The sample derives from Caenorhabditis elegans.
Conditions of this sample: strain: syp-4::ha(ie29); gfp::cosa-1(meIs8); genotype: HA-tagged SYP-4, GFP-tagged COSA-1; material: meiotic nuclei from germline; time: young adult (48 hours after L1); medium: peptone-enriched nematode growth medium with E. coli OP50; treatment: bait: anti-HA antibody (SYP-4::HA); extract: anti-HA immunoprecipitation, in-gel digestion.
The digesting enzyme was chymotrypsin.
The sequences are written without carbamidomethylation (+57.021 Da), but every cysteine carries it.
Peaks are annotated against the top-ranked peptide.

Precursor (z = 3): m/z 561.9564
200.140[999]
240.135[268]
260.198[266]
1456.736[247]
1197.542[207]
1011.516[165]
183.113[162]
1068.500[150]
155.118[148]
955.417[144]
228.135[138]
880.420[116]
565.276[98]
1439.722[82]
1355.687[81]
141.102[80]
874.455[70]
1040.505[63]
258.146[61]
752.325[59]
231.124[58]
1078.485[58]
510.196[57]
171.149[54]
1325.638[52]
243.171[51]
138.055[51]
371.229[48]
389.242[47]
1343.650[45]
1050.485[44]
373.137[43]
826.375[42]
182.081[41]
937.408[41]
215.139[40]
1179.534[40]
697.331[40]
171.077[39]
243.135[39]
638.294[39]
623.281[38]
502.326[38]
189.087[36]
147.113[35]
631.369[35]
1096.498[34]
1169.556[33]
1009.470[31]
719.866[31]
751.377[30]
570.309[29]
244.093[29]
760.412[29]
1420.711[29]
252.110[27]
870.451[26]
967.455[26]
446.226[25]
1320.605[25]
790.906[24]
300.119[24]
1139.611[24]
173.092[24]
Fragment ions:
260.20  y2
389.24  y3
502.33  y4
631.37  y5
760.41  y6
874.46  y7
1011.52  y8
1139.61  y9
570.31  y9 2+
1355.69  y11
1456.74  y12
228.14  b2
243.17  y2-NH3
371.23  y3-H2O
719.87  y12-H2O 2+
200.14  a2
171.08  int(TS-H2O)
189.09  int(TS)
215.14  int(IT)
240.14  int(EK-H2O)
243.14  int(EL)
244.09  int(NE)
252.11  int(HN)
258.15  int(EK)
373.14  int(NEE)
446.23  int(TSEK)
510.20  int(HNEE)
Proposed peptides:
1. NITSEKHNEELEKL (confidence 99%)
Modifications: none | Elemental formula: C71H118N20O27 | Intensity explained: 56% | Backbone bonds with an ion: 10 of 13 | Protein: D-2-hydroxyglutarate dehydrogenase, mitochondrial (dhgd-1, G5EE46) | Protein positions: 413-426 | Precursor neutral mass: 1682.847 Da | Residues whose order the peaks leave open: N1-I2, S4-E5, K13-L14